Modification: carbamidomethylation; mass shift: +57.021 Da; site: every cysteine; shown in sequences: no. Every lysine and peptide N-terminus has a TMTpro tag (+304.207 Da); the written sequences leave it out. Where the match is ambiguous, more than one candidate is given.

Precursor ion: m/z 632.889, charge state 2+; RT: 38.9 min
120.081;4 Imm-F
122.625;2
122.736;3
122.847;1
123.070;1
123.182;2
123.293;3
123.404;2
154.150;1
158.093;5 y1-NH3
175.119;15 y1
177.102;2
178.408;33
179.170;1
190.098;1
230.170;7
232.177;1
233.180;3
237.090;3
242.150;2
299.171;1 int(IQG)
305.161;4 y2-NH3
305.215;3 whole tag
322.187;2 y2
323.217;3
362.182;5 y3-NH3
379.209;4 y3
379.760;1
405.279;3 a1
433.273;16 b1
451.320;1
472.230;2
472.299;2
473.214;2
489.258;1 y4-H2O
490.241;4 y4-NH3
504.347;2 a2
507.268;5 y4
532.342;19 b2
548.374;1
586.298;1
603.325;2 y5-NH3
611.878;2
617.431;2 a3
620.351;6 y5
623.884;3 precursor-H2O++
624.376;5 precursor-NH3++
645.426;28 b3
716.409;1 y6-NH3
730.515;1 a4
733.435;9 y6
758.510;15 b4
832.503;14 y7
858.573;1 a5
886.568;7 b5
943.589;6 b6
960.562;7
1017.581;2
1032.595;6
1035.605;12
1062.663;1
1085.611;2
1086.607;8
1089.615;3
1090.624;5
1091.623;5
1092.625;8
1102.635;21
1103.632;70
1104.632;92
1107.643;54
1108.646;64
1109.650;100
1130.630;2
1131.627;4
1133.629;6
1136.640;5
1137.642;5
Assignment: QVIIQGFR
ID confidence: almost certain, 99%
Modifications: only the fixed ones
Formula: C52[13C]7H98N14[15N]2O14
Share of listed intensity explained: 26%
Cleavages seen: 7 of 7
From protein: Structural maintenance of chromosomes protein 3 (SMC3, Q9UQE7)
Protein positions: 5-12
Measured neutral mass: 1263.763 Da

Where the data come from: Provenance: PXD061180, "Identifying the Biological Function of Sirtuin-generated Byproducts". The sample analysed here came from Homo sapiens. Experimental condition: strain: HCT116; material: cell lysate; extract: soluble fraction after 48-58 °C heat gradient; multiplexed treatments: water control, O-acetyl-ADP-ribose, ADP-ribose, nicotinamide, NAD, AMP (1 mM each). The protease here was trypsin. Fragmentation by HCD; spectra measured on Orbitrap Fusion Lumos.